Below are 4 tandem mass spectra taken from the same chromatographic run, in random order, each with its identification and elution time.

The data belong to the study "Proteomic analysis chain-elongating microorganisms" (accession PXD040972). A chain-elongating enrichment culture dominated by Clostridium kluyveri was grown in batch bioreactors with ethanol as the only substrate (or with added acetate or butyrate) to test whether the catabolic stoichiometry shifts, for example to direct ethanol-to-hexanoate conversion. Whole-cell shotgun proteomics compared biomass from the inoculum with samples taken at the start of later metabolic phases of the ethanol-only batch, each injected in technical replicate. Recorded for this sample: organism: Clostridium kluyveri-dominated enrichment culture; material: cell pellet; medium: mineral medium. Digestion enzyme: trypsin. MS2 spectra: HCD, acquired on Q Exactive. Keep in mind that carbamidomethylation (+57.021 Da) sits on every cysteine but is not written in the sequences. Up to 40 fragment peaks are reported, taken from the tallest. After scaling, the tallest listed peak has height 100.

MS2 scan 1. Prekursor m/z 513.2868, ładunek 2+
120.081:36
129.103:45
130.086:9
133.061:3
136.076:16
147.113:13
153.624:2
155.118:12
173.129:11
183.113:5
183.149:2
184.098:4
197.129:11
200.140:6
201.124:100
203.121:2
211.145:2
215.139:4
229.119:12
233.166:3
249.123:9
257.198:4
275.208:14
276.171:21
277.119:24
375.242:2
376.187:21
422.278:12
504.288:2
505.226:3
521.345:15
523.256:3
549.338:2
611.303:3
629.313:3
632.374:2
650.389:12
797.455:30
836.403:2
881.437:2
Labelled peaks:
* 201.124 = a2
* 129.103 = y1-H2O
* 120.081 = imm. F
* 797.455 = y6
* 277.119 = internal-FE
* 376.187 = b3
* 276.171 = internal-FK
* 521.345 = y4
* 275.208 = y2
* 147.113 = y1
* 422.278 = y3
* 229.119 = b2
* 650.389 = y5
* 249.123 = internal-FE-CO
* 130.086 = y1-NH3
* 257.198 = y2-H2O
* 523.256 = internal-FEVF
* 505.226 = b4
* 504.288 = precursor-H2O^2
* 632.374 = y5-H2O
* 375.242 = internal-VFK
Peptide: N(+0.98)IFEVFKK (confident)
tR = 92.1 min

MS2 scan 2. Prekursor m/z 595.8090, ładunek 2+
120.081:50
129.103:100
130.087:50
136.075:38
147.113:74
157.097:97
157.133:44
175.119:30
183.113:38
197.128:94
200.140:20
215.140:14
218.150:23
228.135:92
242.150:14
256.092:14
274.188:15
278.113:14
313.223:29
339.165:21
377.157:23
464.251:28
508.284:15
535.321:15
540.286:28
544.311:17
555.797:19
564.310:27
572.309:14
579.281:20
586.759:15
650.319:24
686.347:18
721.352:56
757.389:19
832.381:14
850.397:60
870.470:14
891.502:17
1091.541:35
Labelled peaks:
* 129.103 = a2
* 157.097 = b2
* 228.135 = b3
* 147.113 = y1
* 850.397 = y8
* 721.352 = y7
* 130.087 = y1-NH3
* 1091.541 = y11
* 464.251 = y4
* 650.319 = y6
* 200.140 = a3
* 579.281 = y5
* 242.150 = internal-GAI
* 832.381 = y8-H2O
Peptide: VGAIEAADSMVK (confident)
tR = 58.3 min

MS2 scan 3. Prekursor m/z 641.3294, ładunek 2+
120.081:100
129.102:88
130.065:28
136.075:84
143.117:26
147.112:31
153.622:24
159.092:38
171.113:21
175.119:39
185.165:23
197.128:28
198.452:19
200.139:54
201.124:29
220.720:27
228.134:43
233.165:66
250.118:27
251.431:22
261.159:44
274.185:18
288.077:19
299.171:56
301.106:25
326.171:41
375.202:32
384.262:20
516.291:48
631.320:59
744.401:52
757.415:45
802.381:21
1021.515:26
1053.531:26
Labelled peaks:
* 120.081 = imm. F
* 136.075 = imm. Y
* 233.165 = a2
* 631.320 = y6
* 200.139 = internal-QV-CO
* 744.401 = y7
* 516.291 = y5
* 261.159 = b2
* 228.134 = internal-QV
* 175.119 = y1
* 375.202 = b3
* 1021.515 = y9
Peptide: LFNYLN(+0.98)QVGGR (confident)
tR = 77.9 min

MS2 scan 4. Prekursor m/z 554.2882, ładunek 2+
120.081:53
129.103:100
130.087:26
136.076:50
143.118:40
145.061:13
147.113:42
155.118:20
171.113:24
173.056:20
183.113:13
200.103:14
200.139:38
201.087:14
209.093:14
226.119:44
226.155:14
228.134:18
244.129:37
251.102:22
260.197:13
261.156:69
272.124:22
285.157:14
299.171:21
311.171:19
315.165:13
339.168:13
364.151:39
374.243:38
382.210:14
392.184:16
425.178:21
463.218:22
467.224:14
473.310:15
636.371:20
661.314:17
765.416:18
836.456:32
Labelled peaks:
* 129.103 = y1-H2O
* 261.156 = y2
* 136.076 = imm. Y
* 147.113 = y1
* 364.151 = internal-AEY
* 374.243 = y3
* 244.129 = a3
* 836.456 = y7
* 130.087 = y1-NH3
* 463.218 = internal-VAEY
* 272.124 = b3
* 173.056 = b2
* 636.371 = y5
* 765.416 = y6
* 228.134 = internal-GVA
* 392.184 = internal-EYV
* 473.310 = y4
* 145.061 = a2
Peptide: N(+0.98)GVAEYVINK (confident)
tR = 62.2 min